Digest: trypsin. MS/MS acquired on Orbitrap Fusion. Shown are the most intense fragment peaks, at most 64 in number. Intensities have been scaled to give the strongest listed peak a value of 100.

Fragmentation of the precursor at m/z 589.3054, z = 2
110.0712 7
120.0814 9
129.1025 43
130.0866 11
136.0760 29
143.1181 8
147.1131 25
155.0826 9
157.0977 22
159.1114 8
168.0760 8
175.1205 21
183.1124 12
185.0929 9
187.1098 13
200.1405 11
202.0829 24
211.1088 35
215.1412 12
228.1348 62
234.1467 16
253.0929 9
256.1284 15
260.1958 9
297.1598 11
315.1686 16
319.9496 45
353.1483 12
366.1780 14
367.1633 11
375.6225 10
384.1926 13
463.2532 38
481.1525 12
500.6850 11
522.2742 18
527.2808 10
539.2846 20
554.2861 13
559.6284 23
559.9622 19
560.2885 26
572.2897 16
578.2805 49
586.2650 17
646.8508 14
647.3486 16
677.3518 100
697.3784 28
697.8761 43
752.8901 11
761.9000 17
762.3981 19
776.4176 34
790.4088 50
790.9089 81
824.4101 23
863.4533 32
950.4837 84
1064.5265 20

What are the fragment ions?
129.1025 y(1)-H2O, 130.0866 y(1)-NH3, 147.1131 y(1), 200.1405 a(2), 211.1088 b(2)-NH3, 228.1348 b(2), 234.1467 y(2), 297.1598 b(3)-H2O, 315.1686 b(3), 384.1926 b(4)-H2O, 463.2532 y(4), 578.2805 y(5), 677.3518 y(6), 776.4176 y(7), 863.4533 y(8), 950.4837 y(9), 1064.5265 y(10)

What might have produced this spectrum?
LNSSVVDTQSK
Assignment confidence: confident, 99%
Alternative assignments: none found

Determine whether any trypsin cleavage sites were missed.
Zero missed sites.

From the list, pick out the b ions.
b2 and b3.

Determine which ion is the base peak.
m/z 677.3518 is y(6): the last 6 residues (VDTQSK), charge 1+.